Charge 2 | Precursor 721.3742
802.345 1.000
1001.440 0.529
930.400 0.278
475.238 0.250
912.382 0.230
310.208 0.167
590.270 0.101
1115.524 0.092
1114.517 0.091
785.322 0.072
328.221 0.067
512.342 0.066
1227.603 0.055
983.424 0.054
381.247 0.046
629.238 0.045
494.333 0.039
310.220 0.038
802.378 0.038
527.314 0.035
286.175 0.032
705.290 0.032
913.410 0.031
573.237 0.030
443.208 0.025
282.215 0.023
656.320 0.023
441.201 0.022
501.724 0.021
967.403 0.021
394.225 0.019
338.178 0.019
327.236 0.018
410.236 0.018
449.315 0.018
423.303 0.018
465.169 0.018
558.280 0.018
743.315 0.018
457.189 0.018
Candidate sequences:
  LTLLAQPDDHYR [99%]
Mods: none; Chemical formula: C64H100N18O20; Monoisotopic mass: 1440.7361 Da; Precursor mass error: -1.6 ppm; Explained intensity: 87%; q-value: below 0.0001; Precursor neutral mass: 1440.734 Da; Order taken from the database: L1-T2, Y11-R12
Peak assignments:
| m/z | ion |
|---|---|
| 310.208 | b3-H2O |
| 328.221 | b3 |
| 338.178 | y2 |
| 410.236 | internal LAQP |
| 457.189 | y7-NH3 2+ |
| 465.169 | internal PDDH |
| 475.238 | y3 |
| 494.333 | b5-H2O |
| 512.342 | b5 |
| 573.237 | y4-NH3 |
| 590.270 | y4 |
| 656.320 | y11-NH3 2+ |
| 705.290 | y5 |
| 785.322 | y6-NH3 |
| 802.345 | y6 |
| 912.382 | y7-H2O |
| 930.400 | y7 |
| 983.424 | y8-H2O |
| 1001.440 | y8 |
| 1114.517 | y9 |
| 1115.524 | y9 iso1 |
| 1227.603 | y10 |

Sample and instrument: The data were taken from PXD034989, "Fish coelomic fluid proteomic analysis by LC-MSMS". Protein cleavage by trypsin. The instrument was timsTOF Pro.